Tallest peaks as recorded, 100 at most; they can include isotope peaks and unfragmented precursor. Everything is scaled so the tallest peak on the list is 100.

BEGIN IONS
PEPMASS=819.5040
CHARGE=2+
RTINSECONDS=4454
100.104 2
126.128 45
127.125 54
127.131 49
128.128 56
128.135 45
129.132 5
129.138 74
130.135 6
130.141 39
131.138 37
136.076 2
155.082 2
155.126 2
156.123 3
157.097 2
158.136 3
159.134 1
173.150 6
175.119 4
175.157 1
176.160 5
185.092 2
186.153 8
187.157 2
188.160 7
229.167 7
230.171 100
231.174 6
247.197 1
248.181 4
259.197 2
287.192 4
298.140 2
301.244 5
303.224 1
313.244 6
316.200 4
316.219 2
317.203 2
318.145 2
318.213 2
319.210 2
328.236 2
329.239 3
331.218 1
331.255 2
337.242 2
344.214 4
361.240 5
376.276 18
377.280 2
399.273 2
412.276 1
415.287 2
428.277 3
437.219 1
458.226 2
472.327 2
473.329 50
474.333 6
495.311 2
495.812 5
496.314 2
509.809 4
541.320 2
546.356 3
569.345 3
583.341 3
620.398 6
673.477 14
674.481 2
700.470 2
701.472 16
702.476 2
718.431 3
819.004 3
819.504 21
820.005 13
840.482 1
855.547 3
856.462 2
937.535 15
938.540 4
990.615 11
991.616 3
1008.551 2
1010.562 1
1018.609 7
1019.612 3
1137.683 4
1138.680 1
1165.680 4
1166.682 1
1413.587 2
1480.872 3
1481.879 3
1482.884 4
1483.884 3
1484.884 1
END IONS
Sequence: [TMT6plex]-GGK[TMT6plex]PGYFPK[TMT6plex], firm, 99%
Intensity explained: 83% | Cleavages seen: 8 of 8 | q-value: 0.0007 | Protein match: Light harvesting protein (Lhcf21_1, R1CGG7) | Residues: 149-157 | Observed mass: 1636.993 Da | Residues whose order the peaks leave open: none
Annotated peaks:
* 230.171 = intact tag
* 129.138 = tag reporter
* 128.128 = tag reporter
* 127.125 = tag reporter
* 473.329 = y2
* 127.131 = tag reporter
* 128.135 = tag reporter
* 126.128 = tag reporter
* 130.141 = tag reporter
* 131.138 = tag reporter
* 819.504 = p++
* 376.276 = y1
* 701.472 = b3
* 937.535 = y6
* 673.477 = a3
* 820.005 = p++ isotope
* 990.615 = a6
* 1018.609 = b6
* 130.135 = tag reporter
* 231.174 = intact tag isotope
* 474.333 = y2 isotope
* 620.398 = y3
* 129.132 = tag reporter
* 938.540 = y6 isotope
* 287.192 = b1
* 1137.683 = a7
* 509.809 = b6++
* 344.214 = b2
* 1165.680 = b7
* 1019.612 = b6 isotope
* 855.547 = b5
* 991.616 = a6 isotope
* 428.277 = b5++
* 583.341 = b7++
* 318.145 = int PGY
* 702.476 = b3 isotope
* 259.197 = a1
* 377.280 = y1 isotope
* 674.481 = a3 isotope
* 136.076 = Imm-Y
* 316.219 = a2
* 1166.682 = b7 isotope
* 1138.680 = a7 isotope
* 840.482 = y5

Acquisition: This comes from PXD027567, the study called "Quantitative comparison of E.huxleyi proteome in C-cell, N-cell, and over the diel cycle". Sample species: Emiliania huxleyi. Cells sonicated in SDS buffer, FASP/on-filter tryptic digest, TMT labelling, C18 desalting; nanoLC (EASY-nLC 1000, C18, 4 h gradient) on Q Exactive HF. The proteins were cleaved with trypsin. The fragmentation method was HCD, and the measurements were made on Q Exactive HF.